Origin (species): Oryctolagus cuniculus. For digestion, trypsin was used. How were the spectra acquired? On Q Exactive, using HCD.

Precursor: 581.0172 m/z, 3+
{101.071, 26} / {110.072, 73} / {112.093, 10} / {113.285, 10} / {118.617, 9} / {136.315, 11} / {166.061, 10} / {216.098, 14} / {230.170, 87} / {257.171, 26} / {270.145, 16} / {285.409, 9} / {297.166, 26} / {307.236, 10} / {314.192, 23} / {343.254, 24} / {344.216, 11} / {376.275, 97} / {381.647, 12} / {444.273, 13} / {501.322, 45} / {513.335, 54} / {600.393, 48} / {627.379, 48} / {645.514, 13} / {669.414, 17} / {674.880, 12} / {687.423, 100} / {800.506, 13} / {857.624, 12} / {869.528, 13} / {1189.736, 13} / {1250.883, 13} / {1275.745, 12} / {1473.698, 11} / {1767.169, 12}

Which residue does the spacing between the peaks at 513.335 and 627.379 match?
It works out to 114.044, which fits asparagine (N) (residue mass 114.043).

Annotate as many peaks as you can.
376.28 y1 +K[+229.1629]; 513.34 y2 +H; 257.17 y2 2+; 627.38 y3 +N; 314.19 y3 2+; 343.25 b1 +[+229.1629]-L; 501.32 b3 +TG; 600.39 b4 +V; 687.42 b5 +S; 800.51 b6 +I; 669.41 b5-H2O; 869.53 b7-H2O; 674.88 b11-NH3 2+; 216.10 int. SQ; 101.07 immonium Q; 110.07 immonium H; 230.17 intact tag

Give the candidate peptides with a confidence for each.
[+229.1629]-LTGVSISQVNHK[+229.1629]
Reliability: 0.99